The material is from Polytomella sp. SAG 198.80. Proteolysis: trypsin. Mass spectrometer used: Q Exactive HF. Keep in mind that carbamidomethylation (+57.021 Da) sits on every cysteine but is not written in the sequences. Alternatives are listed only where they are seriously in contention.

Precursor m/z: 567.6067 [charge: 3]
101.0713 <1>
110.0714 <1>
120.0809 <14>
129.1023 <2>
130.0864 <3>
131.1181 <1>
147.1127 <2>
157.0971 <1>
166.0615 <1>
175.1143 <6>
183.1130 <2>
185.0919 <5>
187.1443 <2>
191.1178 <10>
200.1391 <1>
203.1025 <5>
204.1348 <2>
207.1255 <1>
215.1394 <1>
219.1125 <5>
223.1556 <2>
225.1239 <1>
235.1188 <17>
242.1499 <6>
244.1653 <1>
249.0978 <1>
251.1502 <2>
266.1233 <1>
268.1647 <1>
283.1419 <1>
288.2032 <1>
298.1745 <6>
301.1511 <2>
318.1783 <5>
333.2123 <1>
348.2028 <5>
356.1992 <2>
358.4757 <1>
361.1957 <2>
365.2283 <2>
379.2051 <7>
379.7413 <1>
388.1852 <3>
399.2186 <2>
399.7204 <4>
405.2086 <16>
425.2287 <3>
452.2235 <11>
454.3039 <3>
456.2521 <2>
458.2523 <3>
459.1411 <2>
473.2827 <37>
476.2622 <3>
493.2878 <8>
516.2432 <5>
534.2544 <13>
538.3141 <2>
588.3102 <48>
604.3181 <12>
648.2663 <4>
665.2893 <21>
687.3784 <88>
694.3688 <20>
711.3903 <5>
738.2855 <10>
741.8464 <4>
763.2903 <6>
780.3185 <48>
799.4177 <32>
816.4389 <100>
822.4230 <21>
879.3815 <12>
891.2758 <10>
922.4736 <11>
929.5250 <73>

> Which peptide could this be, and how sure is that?
FAPHIQQVDMESNGK
Posterior probability: 99%

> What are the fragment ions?
101.0713 Imm-Q | 110.0714 Imm-H | 120.0809 Imm-F | 129.1023 y1-H2O | 130.0864 y1-NH3 | 147.1127 y1 | 191.1178 a2 | 204.1348 y2 | 219.1125 b2 | 301.1511 y3-NH3 | 318.1783 y3 | 348.2028 internal-PHI | 379.2051 internal-HIQ | 388.1852 y4-NH3 | 405.2086 y4 | 476.2622 internal-PHIQ | 516.2432 y5-H2O | 534.2544 y5 | 604.3181 internal-PHIQQ | 648.2663 y6-NH3 | 665.2893 y6 | 694.3688 b6 | 741.8464 y13++ | 763.2903 y7-NH3 | 780.3185 y7 | 822.4230 b7 | 879.3815 y8

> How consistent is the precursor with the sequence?
Compared with the calculated m/z (567.6069), the error amounts to -0.3 ppm.